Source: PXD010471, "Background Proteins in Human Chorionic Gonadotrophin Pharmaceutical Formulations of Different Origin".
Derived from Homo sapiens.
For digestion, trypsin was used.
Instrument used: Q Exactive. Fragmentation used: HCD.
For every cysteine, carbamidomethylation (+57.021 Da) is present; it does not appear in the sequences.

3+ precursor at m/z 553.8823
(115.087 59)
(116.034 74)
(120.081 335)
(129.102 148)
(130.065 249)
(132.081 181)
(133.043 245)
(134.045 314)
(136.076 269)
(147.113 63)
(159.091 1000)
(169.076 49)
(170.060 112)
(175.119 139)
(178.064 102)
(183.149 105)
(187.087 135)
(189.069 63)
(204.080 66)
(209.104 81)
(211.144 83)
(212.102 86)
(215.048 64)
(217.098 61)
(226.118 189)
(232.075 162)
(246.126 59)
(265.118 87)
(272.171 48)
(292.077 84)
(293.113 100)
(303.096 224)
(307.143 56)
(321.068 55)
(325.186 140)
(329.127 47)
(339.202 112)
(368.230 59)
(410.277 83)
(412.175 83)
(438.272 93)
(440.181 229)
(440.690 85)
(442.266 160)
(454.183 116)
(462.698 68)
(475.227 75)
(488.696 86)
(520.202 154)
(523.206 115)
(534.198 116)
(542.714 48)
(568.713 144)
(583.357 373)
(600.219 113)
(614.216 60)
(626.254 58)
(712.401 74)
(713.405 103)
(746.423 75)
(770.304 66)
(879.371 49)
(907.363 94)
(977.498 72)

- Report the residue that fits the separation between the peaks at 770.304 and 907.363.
  Gap 137.059: histidine (H), residue mass 137.059.

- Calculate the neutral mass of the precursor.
  Taking the proton mass 1.00728 off the m/z and then multiplying by 3 gives 1658.625 Da.

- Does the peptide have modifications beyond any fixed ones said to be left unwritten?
  Modifications to report: none.

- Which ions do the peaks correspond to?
  y1 134.045, b2 232.075, b5 626.254, b7 770.304, b8 907.363, b8++ 454.183, b9++ 534.198, b10++ 614.216, y1-H2O 116.034, a2 204.080, a8 879.371, imm. C(cam) 133.043, imm. W 159.091

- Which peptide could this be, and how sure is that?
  {"ACAHWSGHCCLWD": "99%"}

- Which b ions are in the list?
  b2, b5, b7, b8, b9 and b10.

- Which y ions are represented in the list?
  y1.